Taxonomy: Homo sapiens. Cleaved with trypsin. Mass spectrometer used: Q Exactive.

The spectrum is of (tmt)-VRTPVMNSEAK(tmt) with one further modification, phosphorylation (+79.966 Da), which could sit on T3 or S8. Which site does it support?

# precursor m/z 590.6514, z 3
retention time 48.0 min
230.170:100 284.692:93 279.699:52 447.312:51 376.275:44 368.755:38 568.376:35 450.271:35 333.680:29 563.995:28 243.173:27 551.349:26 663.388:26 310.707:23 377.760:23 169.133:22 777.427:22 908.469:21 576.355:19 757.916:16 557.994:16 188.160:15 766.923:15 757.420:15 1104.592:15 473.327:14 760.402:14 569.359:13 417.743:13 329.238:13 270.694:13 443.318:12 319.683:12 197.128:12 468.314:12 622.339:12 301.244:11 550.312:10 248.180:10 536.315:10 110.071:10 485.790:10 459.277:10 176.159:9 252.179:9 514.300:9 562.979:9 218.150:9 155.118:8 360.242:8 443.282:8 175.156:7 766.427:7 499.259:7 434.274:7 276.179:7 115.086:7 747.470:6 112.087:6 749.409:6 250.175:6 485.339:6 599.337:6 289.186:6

The modification resides on T3; written in full, (tmt)-VRT(ph)PVMNSEAK(tmt). Supporting ion data: b3++ at 333.680, y4+ at 663.388 and y5+ at 777.427. Fit: T3, not S8.

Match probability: 0.99
Ions assigned: 376.275 -> y1+ +K(tmt), 447.312 -> y2+ +A, 576.355 -> y3+ +E, 663.388 -> y4+ +S, 777.427 -> y5+ +N, 908.469 -> y6+ +M, 1104.592 -> y8+ +PV, 329.238 -> b1+ +(tmt)-V, 485.339 -> b2+ +R, 243.173 -> b2++, 333.680 -> b3++ +T(ph), 760.402 -> y5-NH3+, 468.314 -> b2-NH3+, 568.376 -> b3-H3PO4+, 284.692 -> b3-H3PO4++, 301.244 -> a1+, 557.994 -> precursor-H3PO4+++, 112.087 -> imm. R-NH3, 230.170 -> intact tag